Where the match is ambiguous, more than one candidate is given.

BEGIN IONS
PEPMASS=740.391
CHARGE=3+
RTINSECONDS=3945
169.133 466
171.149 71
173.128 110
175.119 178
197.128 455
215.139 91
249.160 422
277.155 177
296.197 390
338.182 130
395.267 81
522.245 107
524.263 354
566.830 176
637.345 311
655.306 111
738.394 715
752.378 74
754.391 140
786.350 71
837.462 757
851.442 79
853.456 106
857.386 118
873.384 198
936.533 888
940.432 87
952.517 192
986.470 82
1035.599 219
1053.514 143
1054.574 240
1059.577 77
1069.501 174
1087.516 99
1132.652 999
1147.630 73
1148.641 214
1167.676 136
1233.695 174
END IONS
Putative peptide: IYSYQM(ox)ALTPVVVTLWYR (high, 99%)
Modifications: oxidation on M6
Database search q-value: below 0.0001
Source protein: Cyclin-dependent kinase 4 (CDK4, P11802)
Location: 164-181
Protein's organism: Homo sapiens
Residues the ladder does not order: I1-Y2, S3-Q5, M6-A7
Matched peaks: 175.119 (y1), 338.182 (y2), 524.263 (y3), 637.345 (y4), 738.394 (y5), 837.462 (y6), 936.533 (y7), 1035.599 (y8), 1132.652 (y9), 566.830 (y9++), 1233.695 (y10), 277.155 (b2), 655.306 (b5), 873.384 (b7), 986.470 (b8), 1087.516 (b9), 1069.501 (b9-H2O), 249.160 (a2), 169.133 (internal-PV-CO), 197.128 (internal-PV), 215.139 (internal-LT), 296.197 (internal-PVV), 395.267 (internal-PVVV)

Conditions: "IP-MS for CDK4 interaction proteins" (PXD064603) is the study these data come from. Sample species: Homo sapiens. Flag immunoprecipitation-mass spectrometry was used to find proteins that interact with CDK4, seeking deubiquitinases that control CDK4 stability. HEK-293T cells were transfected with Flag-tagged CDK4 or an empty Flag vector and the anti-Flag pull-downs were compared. Sample conditions: strain: HEK-293T; material: cells; genotype: Flag-CDK4 overexpression; treatment: anti-Flag immunoprecipitation; time: 48 h after transfection; extract: Flag M2-agarose pull-down, SDS-PAGE. The peptides result from digestion with trypsin. Spectra were acquired by HCD fragmentation; the instrument was Orbitrap Fusion Lumos.